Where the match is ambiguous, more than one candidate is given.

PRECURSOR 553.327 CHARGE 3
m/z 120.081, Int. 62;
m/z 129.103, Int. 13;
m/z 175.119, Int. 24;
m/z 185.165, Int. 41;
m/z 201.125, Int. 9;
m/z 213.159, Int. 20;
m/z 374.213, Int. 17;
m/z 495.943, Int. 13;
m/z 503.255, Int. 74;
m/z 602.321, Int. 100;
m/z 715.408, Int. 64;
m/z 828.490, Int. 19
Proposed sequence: VLFTQAGLLLVEQAR, 99%
PTMs: none | Elemental formula: C76H128N20O21 | Intensity explained: 92% | Bond coverage: 7 of 14 | Observed mass: 1656.959 Da
Assigned peaks:
y1	175.119
y3	374.213
y4	503.255
y5	602.321
y6	715.408
y7	828.490
b2	213.159
a2	185.165
imm. F	120.081

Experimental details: Protease used: trypsin. Acquired on Q Exactive HF with HCD.